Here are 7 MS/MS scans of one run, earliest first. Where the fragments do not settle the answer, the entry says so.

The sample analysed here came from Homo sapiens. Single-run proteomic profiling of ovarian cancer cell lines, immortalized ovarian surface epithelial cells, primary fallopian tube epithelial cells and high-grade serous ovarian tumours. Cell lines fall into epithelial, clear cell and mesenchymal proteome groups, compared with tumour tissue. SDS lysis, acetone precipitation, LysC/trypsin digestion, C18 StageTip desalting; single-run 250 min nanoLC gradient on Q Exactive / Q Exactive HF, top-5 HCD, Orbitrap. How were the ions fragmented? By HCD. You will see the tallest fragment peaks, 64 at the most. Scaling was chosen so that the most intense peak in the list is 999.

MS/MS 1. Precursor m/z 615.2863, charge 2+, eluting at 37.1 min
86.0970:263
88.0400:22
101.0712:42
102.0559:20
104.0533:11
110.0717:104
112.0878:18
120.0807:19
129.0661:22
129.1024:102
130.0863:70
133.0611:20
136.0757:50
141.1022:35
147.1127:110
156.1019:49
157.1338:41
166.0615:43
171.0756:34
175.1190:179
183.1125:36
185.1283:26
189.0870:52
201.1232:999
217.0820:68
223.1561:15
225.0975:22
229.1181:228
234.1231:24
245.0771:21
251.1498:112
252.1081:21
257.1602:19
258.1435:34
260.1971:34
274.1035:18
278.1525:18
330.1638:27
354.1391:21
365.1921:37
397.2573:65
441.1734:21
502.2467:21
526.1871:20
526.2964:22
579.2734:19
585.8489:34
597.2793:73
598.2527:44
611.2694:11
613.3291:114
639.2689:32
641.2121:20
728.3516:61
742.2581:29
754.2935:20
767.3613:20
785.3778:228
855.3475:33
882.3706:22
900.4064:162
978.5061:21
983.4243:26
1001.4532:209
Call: DITDGN(+0.98)SEHLK
Probability: 0.99
Other contenders: none
PTMs: deamidation on N6 | Intensity explained: 71% | Bond coverage: 9 of 10
Peak labels:
86.0970:263 (Imm-L/I)
88.0400:22 (a1)
101.0712:42 (none)
102.0559:20 (Imm-E)
104.0533:11 (none)
110.0717:104 (Imm-H)
112.0878:18 (none)
120.0807:19 (none)
129.0661:22 (none)
129.1024:102 (y1-H2O)
130.0863:70 (y1-NH3)
133.0611:20 (none)
136.0757:50 (none)
141.1022:35 (none)
147.1127:110 (y1)
156.1019:49 (none)
157.1338:41 (none)
166.0615:43 (none)
171.0756:34 (none)
175.1190:179 (none)
183.1125:36 (none)
185.1283:26 (none)
189.0870:52 (int TD-CO)
201.1232:999 (a2)
217.0820:68 (int TD)
223.1561:15 (int HL-CO)
225.0975:22 (none)
229.1181:228 (b2)
234.1231:24 (none)
245.0771:21 (none)
251.1498:112 (int HL)
252.1081:21 (none)
257.1602:19 (none)
258.1435:34 (none)
260.1971:34 (y2)
274.1035:18 (int TDG)
278.1525:18 (none)
330.1638:27 (b3)
354.1391:21 (int SEH)
365.1921:37 (none)
397.2573:65 (y3)
441.1734:21 (none)
502.2467:21 (none)
526.1871:20 (none)
526.2964:22 (y4)
579.2734:19 (none)
585.8489:34 (none)
597.2793:73 (none)
598.2527:44 (none)
611.2694:11 (none)
613.3291:114 (y5)
639.2689:32 (none)
641.2121:20 (none)
728.3516:61 (y6)
742.2581:29 (none)
754.2935:20 (none)
767.3613:20 (y7-H2O)
785.3778:228 (y7)
855.3475:33 (none)
882.3706:22 (none)
900.4064:162 (y8)
978.5061:21 (none)
983.4243:26 (none)
1001.4532:209 (y9)

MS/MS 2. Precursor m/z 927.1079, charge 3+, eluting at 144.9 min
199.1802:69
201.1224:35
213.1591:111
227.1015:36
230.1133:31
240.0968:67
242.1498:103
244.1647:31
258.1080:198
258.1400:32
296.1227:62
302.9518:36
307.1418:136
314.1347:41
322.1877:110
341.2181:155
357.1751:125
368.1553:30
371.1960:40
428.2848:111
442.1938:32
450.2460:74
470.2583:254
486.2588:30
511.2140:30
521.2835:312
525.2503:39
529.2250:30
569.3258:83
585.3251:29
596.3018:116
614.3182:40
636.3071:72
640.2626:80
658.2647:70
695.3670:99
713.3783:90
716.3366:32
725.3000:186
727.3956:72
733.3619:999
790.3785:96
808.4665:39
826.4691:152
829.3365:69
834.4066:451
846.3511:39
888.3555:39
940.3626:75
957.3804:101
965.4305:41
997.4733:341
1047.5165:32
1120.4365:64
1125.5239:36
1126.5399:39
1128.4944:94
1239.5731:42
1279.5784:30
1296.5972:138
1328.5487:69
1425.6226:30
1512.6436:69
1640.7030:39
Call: VIQEVSGLPSEGASEGNQYTPDAQRF
Probability: 0.99
Other contenders: none
PTMs: none | Intensity explained: 69% | Bond coverage: 19 of 25
Peak labels:
199.1802:69 (none)
201.1224:35 (none)
213.1591:111 (b2)
227.1015:36 (none)
230.1133:31 (int QE-CO)
240.0968:67 (int QE-H2O)
242.1498:103 (int IQ)
244.1647:31 (none)
258.1080:198 (int QE)
258.1400:32 (none)
296.1227:62 (int PSE-H2O)
302.9518:36 (none)
307.1418:136 (none)
314.1347:41 (int PSE)
322.1877:110 (y2)
341.2181:155 (b3)
357.1751:125 (int QEV)
368.1553:30 (none)
371.1960:40 (none)
428.2848:111 (none)
442.1938:32 (int PSEGA)
450.2460:74 (y3)
470.2583:254 (b4)
486.2588:30 (none)
511.2140:30 (none)
521.2835:312 (y4)
525.2503:39 (none)
529.2250:30 (int PSEGAS)
569.3258:83 (b5)
585.3251:29 (none)
596.3018:116 (none)
614.3182:40 (none)
636.3071:72 (y5)
640.2626:80 (none)
658.2647:70 (none)
695.3670:99 (b7-H2O)
713.3783:90 (b7)
716.3366:32 (y6-NH3)
725.3000:186 (none)
727.3956:72 (none)
733.3619:999 (y6)
790.3785:96 (none)
808.4665:39 (b8-H2O)
826.4691:152 (b8)
829.3365:69 (none)
834.4066:451 (y7)
846.3511:39 (none)
888.3555:39 (none)
940.3626:75 (none)
957.3804:101 (none)
965.4305:41 (none)
997.4733:341 (y8)
1047.5165:32 (none)
1120.4365:64 (none)
1125.5239:36 (y9)
1126.5399:39 (none)
1128.4944:94 (none)
1239.5731:42 (y10)
1279.5784:30 (y11-NH3)
1296.5972:138 (y11)
1328.5487:69 (none)
1425.6226:30 (y12)
1512.6436:69 (y13)
1640.7030:39 (y15)

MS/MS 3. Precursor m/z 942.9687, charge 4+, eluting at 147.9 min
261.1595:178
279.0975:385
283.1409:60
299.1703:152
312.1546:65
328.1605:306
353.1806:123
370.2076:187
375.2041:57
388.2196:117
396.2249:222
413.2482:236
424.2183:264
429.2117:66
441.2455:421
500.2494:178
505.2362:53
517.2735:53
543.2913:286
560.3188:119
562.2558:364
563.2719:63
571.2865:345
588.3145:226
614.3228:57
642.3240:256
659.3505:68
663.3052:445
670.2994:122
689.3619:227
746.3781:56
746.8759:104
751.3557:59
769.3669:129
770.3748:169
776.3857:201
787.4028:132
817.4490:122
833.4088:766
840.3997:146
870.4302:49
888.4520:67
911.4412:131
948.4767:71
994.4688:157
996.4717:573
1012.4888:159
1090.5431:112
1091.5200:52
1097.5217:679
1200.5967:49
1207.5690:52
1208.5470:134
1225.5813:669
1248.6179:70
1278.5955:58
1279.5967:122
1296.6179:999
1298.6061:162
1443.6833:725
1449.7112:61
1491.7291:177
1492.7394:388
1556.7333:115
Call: PLTFDVNNPLHLDYVM(+15.99)AAANLFAQTYGLTGSQDR
Probability: 0.80
Other contenders: PLTFDVNNPLH(+15.99)LDYVMAAANLFAQTYGLTGSQDR - 0.05; something unlisted - 0.15
Peak labels, assuming the first:
261.1595:178 (int LF)
279.0975:385 (int DY)
283.1409:60 (none)
299.1703:152 (int ANL)
312.1546:65 (none)
328.1605:306 (int VNN)
353.1806:123 (none)
370.2076:187 (int AANL)
375.2041:57 (int NLF)
388.2196:117 (none)
396.2249:222 (none)
413.2482:236 (none)
424.2183:264 (none)
429.2117:66 (none)
441.2455:421 (b4-H2O)
500.2494:178 (none)
505.2362:53 (y4)
517.2735:53 (none)
543.2913:286 (none)
560.3188:119 (none)
562.2558:364 (y5)
563.2719:63 (none)
571.2865:345 (none)
588.3145:226 (none)
614.3228:57 (none)
642.3240:256 (none)
659.3505:68 (none)
663.3052:445 (y6)
670.2994:122 (none)
689.3619:227 (none)
746.3781:56 (none)
746.8759:104 (none)
751.3557:59 (none)
769.3669:129 (none)
770.3748:169 (b7-NH3)
776.3857:201 (y7)
787.4028:132 (b7)
817.4490:122 (none)
833.4088:766 (y8)
840.3997:146 (none)
870.4302:49 (none)
888.4520:67 (none)
911.4412:131 (none)
948.4767:71 (none)
994.4688:157 (none)
996.4717:573 (y9)
1012.4888:159 (none)
1090.5431:112 (none)
1091.5200:52 (none)
1097.5217:679 (y10)
1200.5967:49 (none)
1207.5690:52 (y11-H2O)
1208.5470:134 (y11-NH3)
1225.5813:669 (y11)
1248.6179:70 (none)
1278.5955:58 (y12-H2O)
1279.5967:122 (y12-NH3)
1296.6179:999 (y12)
1298.6061:162 (none)
1443.6833:725 (y13)
1449.7112:61 (none)
1491.7291:177 (y27^2)
1492.7394:388 (none)
1556.7333:115 (none)

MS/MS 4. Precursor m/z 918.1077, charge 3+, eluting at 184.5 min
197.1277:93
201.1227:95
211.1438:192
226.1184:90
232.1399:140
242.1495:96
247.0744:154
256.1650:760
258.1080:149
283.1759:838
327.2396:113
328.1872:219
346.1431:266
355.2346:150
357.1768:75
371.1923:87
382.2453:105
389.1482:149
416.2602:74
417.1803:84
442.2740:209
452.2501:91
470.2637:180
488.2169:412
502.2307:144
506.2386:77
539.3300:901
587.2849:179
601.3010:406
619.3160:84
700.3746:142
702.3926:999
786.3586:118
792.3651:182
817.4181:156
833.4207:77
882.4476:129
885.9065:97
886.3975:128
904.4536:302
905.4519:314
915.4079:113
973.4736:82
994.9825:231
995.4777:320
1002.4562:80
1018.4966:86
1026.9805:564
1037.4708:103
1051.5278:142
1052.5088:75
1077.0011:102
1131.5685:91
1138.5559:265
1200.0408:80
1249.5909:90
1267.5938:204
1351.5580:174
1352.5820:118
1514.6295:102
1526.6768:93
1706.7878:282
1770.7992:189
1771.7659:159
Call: AAIVDMVPGKPM(+15.99)C(+57.02)VESFSDYPPLGR
Probability: 0.99
Other contenders: none
PTMs: oxidation on M12 and carbamidomethylation on C13 | Intensity explained: 72% | Bond coverage: 16 of 24
Peak labels:
197.1277:93 (int VP)
201.1227:95 (none)
211.1438:192 (int PL)
226.1184:90 (none)
232.1399:140 (y2)
242.1495:96 (none)
247.0744:154 (int DM)
256.1650:760 (b3)
258.1080:149 (none)
283.1759:838 (int PGK)
327.2396:113 (a4)
328.1872:219 (int IVD)
346.1431:266 (int VDM)
355.2346:150 (b4)
357.1768:75 (none)
371.1923:87 (none)
382.2453:105 (int VPGK)
389.1482:149 (int C(+57.02)VE)
416.2602:74 (none)
417.1803:84 (none)
442.2740:209 (y4)
452.2501:91 (b5-H2O)
470.2637:180 (b5)
488.2169:412 (none)
502.2307:144 (none)
506.2386:77 (none)
539.3300:901 (y5)
587.2849:179 (none)
601.3010:406 (b6)
619.3160:84 (none)
700.3746:142 (b7)
702.3926:999 (y6)
786.3586:118 (none)
792.3651:182 (none)
817.4181:156 (y7)
833.4207:77 (none)
882.4476:129 (none)
885.9065:97 (y15^2)
886.3975:128 (none)
904.4536:302 (y8)
905.4519:314 (y8 isotope)
915.4079:113 (none)
973.4736:82 (none)
994.9825:231 (y18-CH4SO^2)
995.4777:320 (y18-CH4SO^2 isotope)
1002.4562:80 (none)
1018.4966:86 (none)
1026.9805:564 (y18^2)
1037.4708:103 (none)
1051.5278:142 (y9)
1052.5088:75 (none)
1077.0011:102 (none)
1131.5685:91 (none)
1138.5559:265 (y10)
1200.0408:80 (none)
1249.5909:90 (y11-H2O)
1267.5938:204 (y11)
1351.5580:174 (none)
1352.5820:118 (none)
1514.6295:102 (none)
1526.6768:93 (y13)
1706.7878:282 (y15-CH4SO)
1770.7992:189 (y15)
1771.7659:159 (none)

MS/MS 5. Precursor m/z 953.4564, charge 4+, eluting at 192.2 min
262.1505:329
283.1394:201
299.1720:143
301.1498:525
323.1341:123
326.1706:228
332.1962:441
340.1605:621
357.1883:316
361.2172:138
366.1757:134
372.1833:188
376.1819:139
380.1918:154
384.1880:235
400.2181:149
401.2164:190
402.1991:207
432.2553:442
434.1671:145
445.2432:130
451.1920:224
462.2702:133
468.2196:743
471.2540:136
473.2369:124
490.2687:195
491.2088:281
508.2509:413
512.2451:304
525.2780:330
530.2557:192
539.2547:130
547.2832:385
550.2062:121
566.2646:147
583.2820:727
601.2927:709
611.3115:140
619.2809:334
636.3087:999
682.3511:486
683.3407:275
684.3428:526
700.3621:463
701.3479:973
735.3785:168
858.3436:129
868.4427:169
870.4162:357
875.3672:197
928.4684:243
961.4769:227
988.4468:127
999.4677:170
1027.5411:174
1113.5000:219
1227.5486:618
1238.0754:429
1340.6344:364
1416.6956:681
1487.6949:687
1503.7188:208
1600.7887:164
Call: SAAATQAVPAPNQQPEVFC(+57.02)NQIFINNEWHDAVSR via the M+1 peak
Probability: 0.60
Other contenders: SAAATQAVPAPN(+0.98)QQPEVFC(+57.02)NQIFINNEWHDAVSR - 0.10; SAAATQAVPAPNQQ(+0.98)PEVFC(+57.02)NQIFINNEWHDAVSR - 0.10; SAAATQAVPAPNQ(+0.98)QPEVFC(+57.02)NQIFINNEWHDAVSR - 0.10
Peak labels, assuming the first:
262.1505:329 (y2)
283.1394:201 (b4-H2O)
299.1720:143 (int QAV)
301.1498:525 (b4)
323.1341:123 (none)
326.1706:228 (int PEV)
332.1962:441 (none)
340.1605:621 (int PNQ)
357.1883:316 (none)
361.2172:138 (y3)
366.1757:134 (none)
372.1833:188 (none)
376.1819:139 (none)
380.1918:154 (int PAPN)
384.1880:235 (b5-H2O)
400.2181:149 (int TQAV)
401.2164:190 (none)
402.1991:207 (b5)
432.2553:442 (y4)
434.1671:145 (none)
445.2432:130 (none)
451.1920:224 (none)
462.2702:133 (none)
468.2196:743 (int PNQQ)
471.2540:136 (none)
473.2369:124 (int PEVF)
490.2687:195 (none)
491.2088:281 (none)
508.2509:413 (int PAPNQ)
512.2451:304 (b6-H2O)
525.2780:330 (none)
530.2557:192 (b6)
539.2547:130 (none)
547.2832:385 (y5)
550.2062:121 (int FC(+57.02)NQ)
566.2646:147 (none)
583.2820:727 (b7-H2O)
601.2927:709 (b7)
611.3115:140 (none)
619.2809:334 (none)
636.3087:999 (int PAPNQQ)
682.3511:486 (b8-H2O)
683.3407:275 (b8-NH3)
684.3428:526 (y6)
700.3621:463 (b8)
701.3479:973 (none)
735.3785:168 (none)
858.3436:129 (none)
868.4427:169 (b10)
870.4162:357 (y7)
875.3672:197 (none)
928.4684:243 (none)
961.4769:227 (none)
988.4468:127 (none)
999.4677:170 (y8)
1027.5411:174 (none)
1113.5000:219 (y9)
1227.5486:618 (y10)
1238.0754:429 (y20^2)
1340.6344:364 (y11)
1416.6956:681 (none)
1487.6949:687 (y12)
1503.7188:208 (none)
1600.7887:164 (y13)

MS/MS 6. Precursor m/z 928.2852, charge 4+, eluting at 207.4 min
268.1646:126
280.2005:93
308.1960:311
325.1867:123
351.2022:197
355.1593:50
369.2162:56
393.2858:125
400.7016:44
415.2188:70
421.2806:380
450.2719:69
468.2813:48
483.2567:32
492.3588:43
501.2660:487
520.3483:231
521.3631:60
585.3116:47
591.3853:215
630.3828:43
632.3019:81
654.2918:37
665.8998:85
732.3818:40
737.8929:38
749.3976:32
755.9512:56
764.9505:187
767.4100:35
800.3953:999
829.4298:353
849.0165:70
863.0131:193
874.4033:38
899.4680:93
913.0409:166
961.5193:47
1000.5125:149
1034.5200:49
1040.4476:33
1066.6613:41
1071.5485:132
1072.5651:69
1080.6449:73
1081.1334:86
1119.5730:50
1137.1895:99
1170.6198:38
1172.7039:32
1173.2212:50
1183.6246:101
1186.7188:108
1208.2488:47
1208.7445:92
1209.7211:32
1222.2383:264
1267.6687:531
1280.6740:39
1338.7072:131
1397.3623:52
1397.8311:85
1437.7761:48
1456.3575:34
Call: LREPVRAPAVAVAPTPVQPPIIVAPVATVPAMPQEK
Probability: 0.90
Other contenders: none
PTMs: none | Intensity explained: 69% | Bond coverage: 15 of 35
Peak labels:
268.1646:126 (none)
280.2005:93 (none)
308.1960:311 (int PPI)
325.1867:123 (int PVQ)
351.2022:197 (none)
355.1593:50 (int PQE)
369.2162:56 (int VAPT)
393.2858:125 (none)
400.7016:44 (y7^2)
415.2188:70 (none)
421.2806:380 (int PPII)
450.2719:69 (none)
468.2813:48 (int PVATV)
483.2567:32 (y4-H2O)
492.3588:43 (none)
501.2660:487 (y4)
520.3483:231 (int PPIIV)
521.3631:60 (none)
585.3116:47 (none)
591.3853:215 (int PPIIVA)
630.3828:43 (b12^2)
632.3019:81 (y5)
654.2918:37 (int PAMPQE)
665.8998:85 (b13^2)
732.3818:40 (none)
737.8929:38 (none)
749.3976:32 (none)
755.9512:56 (b15-H2O^2)
764.9505:187 (b15^2)
767.4100:35 (none)
800.3953:999 (y7)
829.4298:353 (none)
849.0165:70 (none)
863.0131:193 (b17^2)
874.4033:38 (none)
899.4680:93 (y8)
913.0409:166 (none)
961.5193:47 (none)
1000.5125:149 (y9)
1034.5200:49 (none)
1040.4476:33 (none)
1066.6613:41 (none)
1071.5485:132 (y10)
1072.5651:69 (none)
1080.6449:73 (b21^2)
1081.1334:86 (none)
1119.5730:50 (none)
1137.1895:99 (b22^2)
1170.6198:38 (y11)
1172.7039:32 (none)
1173.2212:50 (none)
1183.6246:101 (none)
1186.7188:108 (b23^2)
1208.2488:47 (none)
1208.7445:92 (none)
1209.7211:32 (none)
1222.2383:264 (b24^2)
1267.6687:531 (y12)
1280.6740:39 (none)
1338.7072:131 (y13)
1397.3623:52 (none)
1397.8311:85 (b28-NH3^2)
1437.7761:48 (y14)
1456.3575:34 (none)
Likely interfering peptide: AVPIPPHPIYIPPSM(+15.99)MEHTLPPPPSGLPFNAQPR, 4+, precursor 928.74. Ions: 268.16: b3; 585.31: y5; 732.38: y6; 829.43: y7; 1183.62: y11; 1280.67: y12

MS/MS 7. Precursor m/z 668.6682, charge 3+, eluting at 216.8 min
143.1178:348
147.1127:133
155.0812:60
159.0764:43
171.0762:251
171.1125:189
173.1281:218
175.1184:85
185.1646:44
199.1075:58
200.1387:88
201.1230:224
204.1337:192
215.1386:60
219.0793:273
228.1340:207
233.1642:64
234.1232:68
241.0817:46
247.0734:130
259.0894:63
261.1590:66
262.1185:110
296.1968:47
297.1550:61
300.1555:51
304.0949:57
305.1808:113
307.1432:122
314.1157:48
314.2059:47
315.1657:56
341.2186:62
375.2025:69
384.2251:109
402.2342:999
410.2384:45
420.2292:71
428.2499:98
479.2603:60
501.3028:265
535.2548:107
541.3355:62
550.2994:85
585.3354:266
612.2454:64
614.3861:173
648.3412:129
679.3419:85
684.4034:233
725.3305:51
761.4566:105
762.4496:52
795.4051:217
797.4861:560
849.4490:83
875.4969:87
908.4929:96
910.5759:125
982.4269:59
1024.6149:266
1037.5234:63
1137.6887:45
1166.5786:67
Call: N(+0.98)MGPPGGLQEFNFIVPTGK
Probability: 0.99
Other contenders: none
PTMs: deamidation on N1 | Intensity explained: 37% | Bond coverage: 13 of 18
Peak labels:
143.1178:348 (none)
147.1127:133 (y1)
155.0812:60 (none)
159.0764:43 (none)
171.0762:251 (none)
171.1125:189 (none)
173.1281:218 (none)
175.1184:85 (none)
185.1646:44 (none)
199.1075:58 (none)
200.1387:88 (none)
201.1230:224 (none)
204.1337:192 (y2)
215.1386:60 (none)
219.0793:273 (a2)
228.1340:207 (int GGL)
233.1642:64 (none)
234.1232:68 (none)
241.0817:46 (none)
247.0734:130 (b2)
259.0894:63 (none)
261.1590:66 (none)
262.1185:110 (none)
296.1968:47 (none)
297.1550:61 (none)
300.1555:51 (none)
304.0949:57 (b3)
305.1808:113 (y3)
307.1432:122 (none)
314.1157:48 (none)
314.2059:47 (none)
315.1657:56 (none)
341.2186:62 (none)
375.2025:69 (int NFI)
384.2251:109 (y4-H2O)
402.2342:999 (y4)
410.2384:45 (none)
420.2292:71 (none)
428.2499:98 (none)
479.2603:60 (none)
501.3028:265 (y5)
535.2548:107 (none)
541.3355:62 (none)
550.2994:85 (int PPGGLQ)
585.3354:266 (none)
612.2454:64 (b7)
614.3861:173 (y6)
648.3412:129 (none)
679.3419:85 (none)
684.4034:233 (none)
725.3305:51 (b8)
761.4566:105 (y7)
762.4496:52 (none)
795.4051:217 (none)
797.4861:560 (none)
849.4490:83 (none)
875.4969:87 (y8)
908.4929:96 (none)
910.5759:125 (none)
982.4269:59 (b10)
1024.6149:266 (none)
1037.5234:63 (none)
1137.6887:45 (none)
1166.5786:67 (none)